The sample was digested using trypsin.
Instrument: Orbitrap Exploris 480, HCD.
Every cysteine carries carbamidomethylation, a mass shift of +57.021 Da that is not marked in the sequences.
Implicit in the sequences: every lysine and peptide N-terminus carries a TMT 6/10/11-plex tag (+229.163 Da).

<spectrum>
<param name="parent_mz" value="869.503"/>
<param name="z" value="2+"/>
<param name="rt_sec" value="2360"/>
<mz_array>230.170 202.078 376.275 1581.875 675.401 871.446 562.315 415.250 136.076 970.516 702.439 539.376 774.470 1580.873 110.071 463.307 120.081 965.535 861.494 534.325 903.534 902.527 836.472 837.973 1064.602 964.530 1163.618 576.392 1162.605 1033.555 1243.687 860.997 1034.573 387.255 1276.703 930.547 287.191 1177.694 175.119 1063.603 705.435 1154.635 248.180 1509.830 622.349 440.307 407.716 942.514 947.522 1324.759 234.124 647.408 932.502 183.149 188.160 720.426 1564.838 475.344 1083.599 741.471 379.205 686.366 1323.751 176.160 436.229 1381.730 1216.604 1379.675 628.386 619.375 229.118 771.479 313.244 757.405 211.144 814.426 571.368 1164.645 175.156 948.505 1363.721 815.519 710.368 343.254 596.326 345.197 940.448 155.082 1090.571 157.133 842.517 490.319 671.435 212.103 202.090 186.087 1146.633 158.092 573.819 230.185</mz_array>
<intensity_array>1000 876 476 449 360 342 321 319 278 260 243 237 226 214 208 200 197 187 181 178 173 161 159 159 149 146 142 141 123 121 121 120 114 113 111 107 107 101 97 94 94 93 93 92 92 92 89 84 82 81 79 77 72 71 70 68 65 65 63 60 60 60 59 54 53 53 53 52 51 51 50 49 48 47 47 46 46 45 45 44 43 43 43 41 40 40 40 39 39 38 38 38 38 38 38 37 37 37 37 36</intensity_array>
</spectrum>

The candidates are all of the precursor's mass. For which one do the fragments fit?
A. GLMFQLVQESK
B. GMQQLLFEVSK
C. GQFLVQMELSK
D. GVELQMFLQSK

Candidate C: GQFLVQMELSK. Count the b and y ions that match: 4 for A, 3 for B, 15 for C and 5 for D.

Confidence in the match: very strong
Matched peaks: F immonium 120.081; intact tag 230.170; b1 287.191; y1 376.275; a2 387.255; b2 415.250; y2 463.307; a3 534.325; b3 562.315; y3 576.392; a4 647.408; b4 675.401; y4 705.435; b5 774.470; y5 836.472; b6 902.527; b6 isotope 903.534; y6 964.530; y7 1063.603; b8 1162.605; b8 isotope 1163.618; y9 1323.751; y9 isotope 1324.759